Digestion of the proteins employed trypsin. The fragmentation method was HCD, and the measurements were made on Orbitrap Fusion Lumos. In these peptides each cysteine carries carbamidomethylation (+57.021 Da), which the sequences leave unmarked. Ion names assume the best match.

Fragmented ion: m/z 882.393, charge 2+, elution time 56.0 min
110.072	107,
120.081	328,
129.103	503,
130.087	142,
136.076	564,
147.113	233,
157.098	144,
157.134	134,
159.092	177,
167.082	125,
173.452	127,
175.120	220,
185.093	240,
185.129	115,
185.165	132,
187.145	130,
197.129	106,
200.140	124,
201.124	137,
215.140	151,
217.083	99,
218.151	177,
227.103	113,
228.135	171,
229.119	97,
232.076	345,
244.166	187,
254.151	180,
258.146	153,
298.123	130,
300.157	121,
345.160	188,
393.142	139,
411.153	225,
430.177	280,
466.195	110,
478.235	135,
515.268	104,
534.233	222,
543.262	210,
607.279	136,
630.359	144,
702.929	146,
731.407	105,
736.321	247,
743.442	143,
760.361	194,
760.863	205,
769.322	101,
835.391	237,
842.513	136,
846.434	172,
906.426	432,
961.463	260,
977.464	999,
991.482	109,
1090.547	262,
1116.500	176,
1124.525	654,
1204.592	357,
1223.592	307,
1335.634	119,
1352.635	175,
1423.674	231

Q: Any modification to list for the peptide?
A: No, none to report.

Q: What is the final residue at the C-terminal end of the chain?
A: Lysine [K].

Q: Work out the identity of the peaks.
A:
- y(1)-H2O, 129.10
- y(1)-NH3, 130.09
- y(1), 147.11
- y(2)-H2O, 200.14
- y(2)-NH3, 201.12
- a(2), 217.08
- y(2), 218.15
- int(AVE), 300.16
- b(4)-H2O, 411.15
- int(PSMN), 430.18
- y(4), 478.24
- int(PSMNI), 543.26
- y(5), 607.28
- y(6), 736.32
- y(14)^2+, 760.36
- y(14)^2+ isotope, 760.86
- b(7)-H2O, 769.32
- y(7), 835.39
- y(8), 906.43
- y(9), 977.46
- y(10), 1090.55
- y(11), 1204.59
- y(12), 1335.63

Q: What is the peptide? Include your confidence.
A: EDPSMNIAAVEEMEAK (prob. 99%)

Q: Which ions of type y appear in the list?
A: y1, y2, y4, y5, y6, y7, y8, y9, y10, y11, y12 and y14.

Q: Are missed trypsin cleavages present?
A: Zero missed sites.

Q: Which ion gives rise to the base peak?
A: Peak m/z 977.464 -> y(9): the last 9 residues (AAVEEMEAK), charge 1+.

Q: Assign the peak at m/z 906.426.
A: The ion observed at m/z 906.426 is y(8). It represents the last 8 residues (AVEEMEAK), charge 1+.